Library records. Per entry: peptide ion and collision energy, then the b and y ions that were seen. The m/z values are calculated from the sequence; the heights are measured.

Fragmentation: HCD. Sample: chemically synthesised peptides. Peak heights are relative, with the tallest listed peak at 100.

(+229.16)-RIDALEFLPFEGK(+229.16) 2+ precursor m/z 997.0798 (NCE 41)
peak(376.276, 52) "y1"
peak(386.271, 29) "b1"
peak(433.297, 62) "y2"
peak(537.811, 7) "b7^2+"
peak(562.340, 26) "y3"
peak(614.382, 67) "b3"
peak(685.419, 5) "b4"
peak(798.503, 6) "b5"
peak(806.461, 100) "y5"
peak(919.545, 19) "y6"
peak(927.546, 24) "b6"
peak(1066.613, 6) "y7"
peak(1074.615, 6) "b7"

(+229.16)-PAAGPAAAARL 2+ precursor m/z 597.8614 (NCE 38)
peak(132.102, 7) "y1"
peak(288.203, 11) "y2"
peak(327.223, 8) "b1"
peak(359.240, 9) "y3"
peak(398.260, 100) "b2"
peak(430.277, 9) "y4"
peak(469.297, 88) "b3"
peak(501.314, 9) "y5"
peak(526.319, 86) "b4"
peak(532.314, 91) "b10^2+"
peak(572.352, 5) "y6"
peak(669.404, 36) "y7"
peak(694.409, 80) "b6"
peak(726.426, 78) "y8"
peak(765.446, 84) "b7"
peak(797.463, 66) "y9"
peak(836.483, 55) "b8"
peak(868.500, 45) "y10"
peak(907.520, 32) "b9"

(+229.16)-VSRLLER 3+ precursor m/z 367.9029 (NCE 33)
peak(175.119, 100) "y1"
peak(209.126, 4) "y3^2+"
peak(286.690, 57) "b3^2+"
peak(304.162, 39) "y2"
peak(329.239, 42) "b1"
peak(343.232, 12) "b4^2+"
peak(343.719, 6) "y5^2+"
peak(387.235, 26) "y6^2+"
peak(399.774, 29) "b5^2+"
peak(416.271, 23) "b2"
peak(417.246, 75) "y3"
peak(464.295, 50) "b6^2+"
peak(530.330, 51) "y4"
peak(773.463, 5) "y6"

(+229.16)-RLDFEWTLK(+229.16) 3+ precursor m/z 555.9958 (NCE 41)
peak(193.639, 9) "b1^2+"
peak(250.181, 2) "b2^2+"
peak(307.695, 100) "b3^2+"
peak(376.276, 51) "y1"
peak(381.229, 5) "b4^2+"
peak(386.271, 6) "b1"
peak(445.750, 29) "b5^2+"
peak(489.360, 42) "y2"
peak(499.355, 2) "b2"
peak(538.790, 8) "b6^2+"
peak(589.314, 4) "b7^2+"
peak(590.407, 35) "y3"
peak(614.382, 17) "b3"
peak(645.856, 1) "b8^2+"
peak(761.451, 4) "b4"
peak(776.487, 12) "y4"
peak(890.493, 16) "b5"
peak(905.529, 2) "y5"
peak(1052.598, 4) "y6"
peak(1076.573, 2) "b6"
peak(1177.620, 2) "b7"

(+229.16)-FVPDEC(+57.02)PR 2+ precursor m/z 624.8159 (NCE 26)
peak(175.119, 1) "y1"
peak(272.172, 6) "y2"
peak(377.239, 16) "b1"
peak(432.202, 17) "y3"
peak(476.307, 33) "b2"
peak(561.245, 100) "y4"
peak(688.387, 89) "b4"
peak(773.325, 30) "y6"
peak(817.429, 18) "b5"
peak(872.393, 13) "y7"
peak(977.460, 16) "b6"

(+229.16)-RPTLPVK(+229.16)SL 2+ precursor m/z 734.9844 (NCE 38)
peak(386.271, 100) "b1"
peak(576.392, 20) "y3"
peak(584.372, 3) "b3"
peak(625.921, 33) "b7^2+"
peak(669.437, 21) "b8^2+"
peak(675.460, 2) "y4"
peak(697.456, 9) "b4"
peak(772.513, 50) "y5"
peak(885.597, 8) "y6"
peak(893.577, 5) "b6"
peak(986.645, 2) "y7"
peak(1083.698, 68) "y8"

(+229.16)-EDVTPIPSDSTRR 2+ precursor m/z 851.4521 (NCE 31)
peak(175.119, 100) "y1"
peak(359.213, 12) "b1"
peak(474.240, 75) "b2"
peak(514.778, 6) "y9^2+"
peak(519.300, 61) "y4"
peak(573.308, 25) "b3"
peak(614.836, 25) "y11^2+"
peak(672.349, 22) "y12^2+"
peak(674.356, 37) "b4"
peak(764.396, 51) "b12^2+"
peak(818.411, 10) "y7"
peak(884.493, 28) "b6"
peak(1028.548, 12) "y9"
peak(1129.596, 6) "y10"
peak(1183.604, 33) "b9"
peak(1228.664, 12) "y11"
peak(1527.785, 16) "b12"

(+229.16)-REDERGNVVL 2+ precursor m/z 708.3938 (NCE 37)
peak(132.102, 2) "y1"
peak(231.170, 9) "y2"
peak(386.271, 15) "b1"
peak(458.246, 18) "b5^2+"
peak(486.757, 5) "b6^2+"
peak(515.314, 9) "b2"
peak(543.778, 23) "b7^2+"
peak(593.312, 32) "b8^2+"
peak(630.341, 100) "b3"
peak(642.847, 54) "b9^2+"
peak(657.404, 18) "y6"
peak(759.383, 9) "b4"
peak(786.447, 83) "y7"
peak(901.474, 9) "y8"
peak(1030.516, 14) "y9"

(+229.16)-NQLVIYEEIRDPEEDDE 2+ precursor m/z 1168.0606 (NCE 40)
peak(344.213, 65) "b1"
peak(472.272, 100) "b2"
peak(585.356, 92) "b3"
peak(684.424, 79) "b4"
peak(733.252, 12) "y6"
peak(744.425, 8) "b10^2+"
peak(797.508, 46) "b5"
peak(801.938, 20) "b11^2+"
peak(960.572, 11) "b6"
peak(1004.380, 5) "y8"
peak(1089.614, 17) "b7"
peak(1094.534, 4) "b16^2+"
peak(1117.464, 24) "y9"
peak(1218.657, 13) "b8"
peak(1246.507, 9) "y10"
peak(1331.741, 4) "b9"
peak(1538.613, 5) "y12"
peak(1651.697, 6) "y13"
peak(1750.765, 4) "y14"